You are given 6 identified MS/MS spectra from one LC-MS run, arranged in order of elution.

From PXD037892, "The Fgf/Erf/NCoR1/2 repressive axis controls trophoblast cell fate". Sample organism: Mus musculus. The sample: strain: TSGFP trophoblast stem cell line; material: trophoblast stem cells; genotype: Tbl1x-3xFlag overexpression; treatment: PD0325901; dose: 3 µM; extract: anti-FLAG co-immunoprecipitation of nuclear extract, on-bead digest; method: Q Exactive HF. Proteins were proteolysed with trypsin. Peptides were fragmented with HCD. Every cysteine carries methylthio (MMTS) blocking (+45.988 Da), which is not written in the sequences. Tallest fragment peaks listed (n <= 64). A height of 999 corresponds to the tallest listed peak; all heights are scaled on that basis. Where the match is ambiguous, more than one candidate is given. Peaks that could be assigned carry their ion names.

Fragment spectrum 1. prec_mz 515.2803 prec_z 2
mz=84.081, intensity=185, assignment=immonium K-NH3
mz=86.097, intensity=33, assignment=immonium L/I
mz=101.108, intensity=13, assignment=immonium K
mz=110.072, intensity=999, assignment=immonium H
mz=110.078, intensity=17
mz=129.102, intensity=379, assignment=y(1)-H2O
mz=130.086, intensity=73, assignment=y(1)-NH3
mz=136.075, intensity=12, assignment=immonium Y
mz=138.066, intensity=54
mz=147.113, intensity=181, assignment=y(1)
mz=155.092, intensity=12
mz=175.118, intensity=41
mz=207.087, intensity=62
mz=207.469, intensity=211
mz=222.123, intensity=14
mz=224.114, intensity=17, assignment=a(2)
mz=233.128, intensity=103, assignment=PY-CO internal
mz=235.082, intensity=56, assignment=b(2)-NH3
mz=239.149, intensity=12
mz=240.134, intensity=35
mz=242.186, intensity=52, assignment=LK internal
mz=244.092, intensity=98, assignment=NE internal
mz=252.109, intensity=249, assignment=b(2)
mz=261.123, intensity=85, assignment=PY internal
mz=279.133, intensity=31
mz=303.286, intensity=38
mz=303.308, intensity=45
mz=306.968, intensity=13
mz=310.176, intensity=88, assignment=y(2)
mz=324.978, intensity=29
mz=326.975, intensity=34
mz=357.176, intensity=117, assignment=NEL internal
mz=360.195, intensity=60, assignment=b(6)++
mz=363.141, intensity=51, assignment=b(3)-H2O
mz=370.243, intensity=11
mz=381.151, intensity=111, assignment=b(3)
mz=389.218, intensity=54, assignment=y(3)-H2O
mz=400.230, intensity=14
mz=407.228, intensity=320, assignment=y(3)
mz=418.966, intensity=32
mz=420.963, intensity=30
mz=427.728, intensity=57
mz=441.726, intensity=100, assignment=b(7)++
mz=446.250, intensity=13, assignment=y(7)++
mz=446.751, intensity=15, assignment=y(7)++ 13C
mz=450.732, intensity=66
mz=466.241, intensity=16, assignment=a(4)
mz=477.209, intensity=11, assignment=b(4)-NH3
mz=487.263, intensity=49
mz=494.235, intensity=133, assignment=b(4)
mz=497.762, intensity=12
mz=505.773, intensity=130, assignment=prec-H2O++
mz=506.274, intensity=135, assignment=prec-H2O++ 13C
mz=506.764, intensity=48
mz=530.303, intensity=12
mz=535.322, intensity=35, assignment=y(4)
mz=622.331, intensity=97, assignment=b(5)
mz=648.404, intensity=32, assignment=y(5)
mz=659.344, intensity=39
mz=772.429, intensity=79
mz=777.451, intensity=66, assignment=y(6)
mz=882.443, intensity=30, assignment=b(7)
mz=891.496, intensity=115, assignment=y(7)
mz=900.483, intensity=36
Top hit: HNELKPYK picked at isotope +1 - 99%
Formula: C47H73N13O13

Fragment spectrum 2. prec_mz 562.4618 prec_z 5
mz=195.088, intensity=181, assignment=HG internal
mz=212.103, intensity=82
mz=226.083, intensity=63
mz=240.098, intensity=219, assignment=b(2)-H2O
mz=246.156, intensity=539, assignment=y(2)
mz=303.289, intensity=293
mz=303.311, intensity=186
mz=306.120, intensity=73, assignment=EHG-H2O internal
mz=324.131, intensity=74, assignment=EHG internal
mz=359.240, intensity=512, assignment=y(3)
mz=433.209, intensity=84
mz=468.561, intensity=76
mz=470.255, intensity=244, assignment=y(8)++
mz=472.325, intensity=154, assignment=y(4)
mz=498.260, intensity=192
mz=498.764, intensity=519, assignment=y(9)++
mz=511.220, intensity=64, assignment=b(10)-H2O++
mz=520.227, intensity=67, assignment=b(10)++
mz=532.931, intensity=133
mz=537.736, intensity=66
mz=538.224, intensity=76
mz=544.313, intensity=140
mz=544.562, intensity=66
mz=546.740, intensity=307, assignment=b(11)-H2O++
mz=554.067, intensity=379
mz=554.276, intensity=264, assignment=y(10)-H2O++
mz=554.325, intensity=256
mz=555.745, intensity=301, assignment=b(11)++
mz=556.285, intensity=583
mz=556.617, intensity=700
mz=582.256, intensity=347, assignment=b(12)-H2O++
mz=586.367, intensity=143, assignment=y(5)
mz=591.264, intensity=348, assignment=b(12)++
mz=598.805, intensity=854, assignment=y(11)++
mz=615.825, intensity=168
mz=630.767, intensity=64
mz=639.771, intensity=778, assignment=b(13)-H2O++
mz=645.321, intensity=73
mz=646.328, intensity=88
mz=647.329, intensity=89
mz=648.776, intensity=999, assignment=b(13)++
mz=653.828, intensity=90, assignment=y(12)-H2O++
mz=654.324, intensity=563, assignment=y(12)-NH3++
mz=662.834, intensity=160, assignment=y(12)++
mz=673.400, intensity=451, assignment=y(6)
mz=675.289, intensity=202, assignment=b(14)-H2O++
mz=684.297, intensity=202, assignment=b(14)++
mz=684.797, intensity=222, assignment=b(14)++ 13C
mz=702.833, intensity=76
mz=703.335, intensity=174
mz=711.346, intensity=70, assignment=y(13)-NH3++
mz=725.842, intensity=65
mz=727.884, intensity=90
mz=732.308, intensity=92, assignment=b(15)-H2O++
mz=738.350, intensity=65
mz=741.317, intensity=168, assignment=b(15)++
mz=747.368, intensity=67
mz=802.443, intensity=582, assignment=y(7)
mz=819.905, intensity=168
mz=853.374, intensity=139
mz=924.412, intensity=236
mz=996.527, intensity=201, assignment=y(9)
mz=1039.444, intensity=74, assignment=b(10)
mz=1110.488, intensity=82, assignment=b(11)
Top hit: EQGKEEHGSGAADANQAEGHESNLIAR picked at isotope +3 - 95%
Formula: C112H177N39O46

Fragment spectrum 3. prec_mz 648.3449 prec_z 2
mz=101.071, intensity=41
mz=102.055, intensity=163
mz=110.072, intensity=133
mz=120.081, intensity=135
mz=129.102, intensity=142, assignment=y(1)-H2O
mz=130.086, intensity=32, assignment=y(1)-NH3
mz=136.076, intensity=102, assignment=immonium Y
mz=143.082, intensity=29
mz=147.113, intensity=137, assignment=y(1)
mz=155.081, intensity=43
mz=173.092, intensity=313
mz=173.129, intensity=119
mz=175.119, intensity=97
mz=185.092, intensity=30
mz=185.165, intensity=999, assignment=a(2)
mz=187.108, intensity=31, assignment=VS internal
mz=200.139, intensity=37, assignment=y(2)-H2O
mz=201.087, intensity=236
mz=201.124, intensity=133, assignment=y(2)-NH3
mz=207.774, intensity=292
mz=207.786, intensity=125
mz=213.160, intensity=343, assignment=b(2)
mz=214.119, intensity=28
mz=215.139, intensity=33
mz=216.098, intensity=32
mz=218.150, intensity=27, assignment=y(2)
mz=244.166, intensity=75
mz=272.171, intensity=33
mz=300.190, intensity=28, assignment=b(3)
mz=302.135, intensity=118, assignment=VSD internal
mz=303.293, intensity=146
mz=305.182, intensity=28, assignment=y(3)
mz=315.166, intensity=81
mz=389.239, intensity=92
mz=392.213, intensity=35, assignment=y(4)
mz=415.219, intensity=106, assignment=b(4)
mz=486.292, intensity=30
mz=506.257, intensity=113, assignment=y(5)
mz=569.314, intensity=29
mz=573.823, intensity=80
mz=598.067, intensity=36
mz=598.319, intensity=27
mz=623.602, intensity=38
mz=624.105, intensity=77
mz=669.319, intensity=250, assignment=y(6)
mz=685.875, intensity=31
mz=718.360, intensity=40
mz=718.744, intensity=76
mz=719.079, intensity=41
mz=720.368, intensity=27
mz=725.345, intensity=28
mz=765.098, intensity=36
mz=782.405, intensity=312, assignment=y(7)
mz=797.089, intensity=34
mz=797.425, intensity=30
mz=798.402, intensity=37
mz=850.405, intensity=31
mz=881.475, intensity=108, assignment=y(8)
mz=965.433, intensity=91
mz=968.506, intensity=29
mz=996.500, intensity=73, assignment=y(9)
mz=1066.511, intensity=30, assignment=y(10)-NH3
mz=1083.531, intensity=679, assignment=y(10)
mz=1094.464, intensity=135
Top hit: LVSDVLYNSSAK - 99%
Formula: C57H94N14O20
Error: -1.3 ppm

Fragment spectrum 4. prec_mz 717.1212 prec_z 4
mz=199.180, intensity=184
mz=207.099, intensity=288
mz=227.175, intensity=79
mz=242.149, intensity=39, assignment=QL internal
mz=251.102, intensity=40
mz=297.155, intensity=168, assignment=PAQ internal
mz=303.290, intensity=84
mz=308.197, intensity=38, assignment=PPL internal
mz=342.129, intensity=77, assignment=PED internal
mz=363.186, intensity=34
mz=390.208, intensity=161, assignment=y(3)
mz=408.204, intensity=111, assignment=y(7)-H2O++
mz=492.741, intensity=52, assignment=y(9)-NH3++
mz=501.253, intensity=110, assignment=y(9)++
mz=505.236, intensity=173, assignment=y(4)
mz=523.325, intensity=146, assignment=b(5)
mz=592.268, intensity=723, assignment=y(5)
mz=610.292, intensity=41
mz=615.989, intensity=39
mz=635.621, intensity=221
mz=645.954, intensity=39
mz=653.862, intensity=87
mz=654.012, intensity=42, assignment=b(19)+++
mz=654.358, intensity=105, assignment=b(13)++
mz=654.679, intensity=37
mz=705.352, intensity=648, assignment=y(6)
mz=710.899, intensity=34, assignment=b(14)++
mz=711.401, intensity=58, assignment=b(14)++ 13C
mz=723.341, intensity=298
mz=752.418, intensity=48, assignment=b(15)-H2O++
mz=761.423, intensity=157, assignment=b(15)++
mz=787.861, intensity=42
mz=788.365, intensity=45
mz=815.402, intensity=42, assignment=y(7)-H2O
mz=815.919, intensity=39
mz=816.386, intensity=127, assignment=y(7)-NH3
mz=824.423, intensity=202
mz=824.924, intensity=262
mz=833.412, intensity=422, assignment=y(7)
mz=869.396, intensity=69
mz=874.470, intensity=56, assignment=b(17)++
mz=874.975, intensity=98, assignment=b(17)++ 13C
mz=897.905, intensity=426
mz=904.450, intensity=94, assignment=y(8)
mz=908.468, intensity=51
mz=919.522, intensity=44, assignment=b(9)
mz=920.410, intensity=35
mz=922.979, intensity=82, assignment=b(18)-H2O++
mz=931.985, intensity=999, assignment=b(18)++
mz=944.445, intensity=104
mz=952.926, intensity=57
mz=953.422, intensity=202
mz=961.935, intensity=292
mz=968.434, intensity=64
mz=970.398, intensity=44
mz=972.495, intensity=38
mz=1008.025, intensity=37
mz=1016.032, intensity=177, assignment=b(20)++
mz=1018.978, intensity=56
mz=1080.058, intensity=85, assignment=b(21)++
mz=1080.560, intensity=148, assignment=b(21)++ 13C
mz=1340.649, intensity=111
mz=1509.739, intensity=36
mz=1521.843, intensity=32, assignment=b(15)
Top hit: KSPPLPPTTPGPHLTPEDPAQLSDSQR picked at isotope +2 - 99%
Formula: C125H199N35O42

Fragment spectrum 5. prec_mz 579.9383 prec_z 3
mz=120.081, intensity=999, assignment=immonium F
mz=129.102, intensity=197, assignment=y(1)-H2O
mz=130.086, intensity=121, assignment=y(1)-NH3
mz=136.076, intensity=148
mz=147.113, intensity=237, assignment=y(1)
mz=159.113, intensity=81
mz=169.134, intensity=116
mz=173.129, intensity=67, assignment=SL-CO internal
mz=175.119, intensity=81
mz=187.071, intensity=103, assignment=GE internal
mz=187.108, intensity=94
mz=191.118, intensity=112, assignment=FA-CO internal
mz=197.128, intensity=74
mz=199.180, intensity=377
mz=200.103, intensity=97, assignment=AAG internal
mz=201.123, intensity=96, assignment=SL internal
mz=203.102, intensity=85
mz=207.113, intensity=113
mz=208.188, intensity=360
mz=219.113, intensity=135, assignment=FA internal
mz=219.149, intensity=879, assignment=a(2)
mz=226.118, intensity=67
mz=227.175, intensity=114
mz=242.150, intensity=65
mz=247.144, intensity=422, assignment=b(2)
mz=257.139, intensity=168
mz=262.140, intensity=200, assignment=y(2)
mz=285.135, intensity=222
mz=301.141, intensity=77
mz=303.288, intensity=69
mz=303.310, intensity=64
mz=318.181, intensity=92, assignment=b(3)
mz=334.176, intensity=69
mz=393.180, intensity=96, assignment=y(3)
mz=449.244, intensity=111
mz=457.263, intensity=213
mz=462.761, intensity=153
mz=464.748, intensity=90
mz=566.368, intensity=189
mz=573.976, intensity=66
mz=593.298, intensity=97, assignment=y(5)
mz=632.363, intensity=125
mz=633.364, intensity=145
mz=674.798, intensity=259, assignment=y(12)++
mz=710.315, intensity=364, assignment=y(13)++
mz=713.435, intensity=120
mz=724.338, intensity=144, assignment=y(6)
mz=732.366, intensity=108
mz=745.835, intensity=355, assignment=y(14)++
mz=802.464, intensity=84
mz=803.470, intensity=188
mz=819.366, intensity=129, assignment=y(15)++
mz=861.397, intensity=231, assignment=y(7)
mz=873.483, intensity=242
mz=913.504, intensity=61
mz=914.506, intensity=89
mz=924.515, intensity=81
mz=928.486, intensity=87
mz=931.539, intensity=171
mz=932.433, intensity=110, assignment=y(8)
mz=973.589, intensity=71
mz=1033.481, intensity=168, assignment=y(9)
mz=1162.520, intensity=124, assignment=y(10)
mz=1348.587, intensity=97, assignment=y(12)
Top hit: VFAAGEETAHMSLMDK picked at isotope +1 - 99%
Formula: C74H117N19O25S2

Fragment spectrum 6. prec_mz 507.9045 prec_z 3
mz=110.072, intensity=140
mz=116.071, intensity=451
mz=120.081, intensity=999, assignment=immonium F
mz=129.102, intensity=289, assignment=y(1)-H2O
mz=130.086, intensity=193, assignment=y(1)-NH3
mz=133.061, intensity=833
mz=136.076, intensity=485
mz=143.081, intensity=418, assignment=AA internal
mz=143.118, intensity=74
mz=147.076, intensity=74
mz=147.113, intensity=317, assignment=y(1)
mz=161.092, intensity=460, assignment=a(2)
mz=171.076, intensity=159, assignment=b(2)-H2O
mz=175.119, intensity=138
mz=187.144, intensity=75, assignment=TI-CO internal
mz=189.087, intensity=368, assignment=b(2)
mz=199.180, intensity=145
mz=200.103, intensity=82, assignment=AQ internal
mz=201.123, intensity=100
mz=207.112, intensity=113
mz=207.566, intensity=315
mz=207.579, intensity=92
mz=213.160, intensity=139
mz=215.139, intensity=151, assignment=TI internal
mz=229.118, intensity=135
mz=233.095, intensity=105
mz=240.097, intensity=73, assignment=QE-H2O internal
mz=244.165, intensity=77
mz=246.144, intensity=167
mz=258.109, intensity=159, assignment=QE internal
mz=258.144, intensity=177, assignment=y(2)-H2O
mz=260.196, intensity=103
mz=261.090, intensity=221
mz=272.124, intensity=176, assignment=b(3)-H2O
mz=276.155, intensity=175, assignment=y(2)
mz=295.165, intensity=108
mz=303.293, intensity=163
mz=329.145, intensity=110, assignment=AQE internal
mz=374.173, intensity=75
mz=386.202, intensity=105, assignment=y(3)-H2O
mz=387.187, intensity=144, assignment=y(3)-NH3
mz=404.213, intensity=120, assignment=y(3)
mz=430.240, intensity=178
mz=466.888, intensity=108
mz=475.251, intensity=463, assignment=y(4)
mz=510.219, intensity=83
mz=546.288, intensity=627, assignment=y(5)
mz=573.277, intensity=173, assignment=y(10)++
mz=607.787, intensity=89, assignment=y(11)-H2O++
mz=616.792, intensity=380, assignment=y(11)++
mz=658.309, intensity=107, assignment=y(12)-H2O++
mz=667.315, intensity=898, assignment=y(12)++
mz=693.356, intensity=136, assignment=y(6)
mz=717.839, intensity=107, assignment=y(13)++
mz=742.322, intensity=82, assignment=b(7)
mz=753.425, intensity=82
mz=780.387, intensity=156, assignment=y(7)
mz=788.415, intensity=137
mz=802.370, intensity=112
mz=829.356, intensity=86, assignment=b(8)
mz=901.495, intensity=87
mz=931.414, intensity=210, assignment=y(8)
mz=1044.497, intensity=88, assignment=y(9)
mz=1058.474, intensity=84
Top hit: STTSTIESFAAQEK and a sodium ion in place of a proton (+21.982 Da), position not fixed by the fragments - 90%